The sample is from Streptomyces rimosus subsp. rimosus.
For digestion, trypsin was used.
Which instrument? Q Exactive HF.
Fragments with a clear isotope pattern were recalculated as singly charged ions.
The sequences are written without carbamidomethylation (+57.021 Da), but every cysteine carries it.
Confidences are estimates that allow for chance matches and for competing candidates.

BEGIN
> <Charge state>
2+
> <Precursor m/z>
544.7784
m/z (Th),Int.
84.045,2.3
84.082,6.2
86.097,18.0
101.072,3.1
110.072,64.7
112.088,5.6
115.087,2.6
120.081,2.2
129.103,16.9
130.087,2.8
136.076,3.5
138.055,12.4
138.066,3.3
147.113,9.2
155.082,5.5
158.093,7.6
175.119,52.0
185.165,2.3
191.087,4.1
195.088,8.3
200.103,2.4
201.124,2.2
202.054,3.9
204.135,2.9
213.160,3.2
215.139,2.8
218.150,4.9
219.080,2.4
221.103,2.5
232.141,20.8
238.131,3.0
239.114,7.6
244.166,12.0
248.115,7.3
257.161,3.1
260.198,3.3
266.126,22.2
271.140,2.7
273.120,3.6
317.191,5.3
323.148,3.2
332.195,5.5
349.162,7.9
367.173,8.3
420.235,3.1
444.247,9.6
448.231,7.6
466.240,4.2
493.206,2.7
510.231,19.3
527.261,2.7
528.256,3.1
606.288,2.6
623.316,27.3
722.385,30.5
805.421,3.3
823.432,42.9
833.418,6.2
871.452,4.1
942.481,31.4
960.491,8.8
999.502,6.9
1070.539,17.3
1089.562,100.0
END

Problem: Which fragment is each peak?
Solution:
y1 +R: 175.119
y4 +GYD: 510.231
y5 +I: 623.316
y6 +V: 722.385
y7 +T: 823.432
y8 +H: 960.491
b3 +AGH: 266.126
b4 +T: 367.173
b5 +V: 466.240
y1-NH3: 158.093
y2-NH3: 273.120
y4-NH3: 493.206
y5-NH3: 606.288
y7-H2O: 805.421
y8-H2O: 942.481
y9-H2O: 999.502
b3-H2O: 248.115
b4-H2O: 349.162
b5-H2O: 448.231
a2: 101.072
a3: 238.131
int(VI-CO): 185.165
int(GH): 195.088
int(TV): 201.124
int(VI): 213.160
int(HT-H2O): 221.103
int(HT): 239.114
imm. L/I: 86.097
imm. H: 110.072
imm. R-NH3: 112.088
imm. Y: 136.076

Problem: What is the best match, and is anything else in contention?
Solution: AGHTVIGYDR 0.99

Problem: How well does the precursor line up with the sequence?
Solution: A theoretical m/z of 544.7778 puts the error at +1.1 ppm.

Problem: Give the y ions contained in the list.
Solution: y1, y4, y5, y6, y7 and y8.

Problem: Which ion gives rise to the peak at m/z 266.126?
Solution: m/z 266.126 is assigned as b3, that is, the first 3 residues (AGH), charge 1+.